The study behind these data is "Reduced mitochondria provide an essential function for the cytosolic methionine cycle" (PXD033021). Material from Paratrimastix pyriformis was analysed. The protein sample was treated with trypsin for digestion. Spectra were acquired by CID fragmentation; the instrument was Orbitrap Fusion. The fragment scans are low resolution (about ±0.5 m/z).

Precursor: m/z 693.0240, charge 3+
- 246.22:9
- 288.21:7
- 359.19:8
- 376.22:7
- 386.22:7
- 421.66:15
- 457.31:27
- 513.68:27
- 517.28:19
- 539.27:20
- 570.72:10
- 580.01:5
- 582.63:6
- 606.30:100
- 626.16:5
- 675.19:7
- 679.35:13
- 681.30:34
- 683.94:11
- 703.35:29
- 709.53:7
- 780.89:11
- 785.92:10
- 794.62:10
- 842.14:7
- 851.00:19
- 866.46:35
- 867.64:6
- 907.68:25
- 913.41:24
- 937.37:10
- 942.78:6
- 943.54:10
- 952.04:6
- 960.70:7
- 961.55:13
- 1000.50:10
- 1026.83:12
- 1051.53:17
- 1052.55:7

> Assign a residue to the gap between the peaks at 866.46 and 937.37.
The residue mass of alanine (A) is 71.04, which matches the gap of 70.91.

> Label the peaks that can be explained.
288.21 -> y2 +LR, 517.28 -> y4 +ND, 703.35 -> y5 +W, 866.46 -> y6 +Y, 937.37 -> y7 +A, 1051.53 -> y8 +N, 359.19 -> b1 +[TMT6plex]-E, 913.41 -> b7, 457.31 -> b7 2+, 513.68 -> b8 2+ +I, 570.72 -> b9 2+ +N, 606.30 -> b10 2+ +A, 780.89 -> b12 2+ +YW, 952.04 -> b15 2+ +NDL, 851.00 -> y15-H2O 2+, 867.64 -> y6 13C, 1052.55 -> y8 13C

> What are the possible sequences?
[TMT6plex]-EPSDLAAINAYWNDLR - very high, 99%

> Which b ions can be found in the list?
b1, b7, b8, b9, b10, b12 and b15.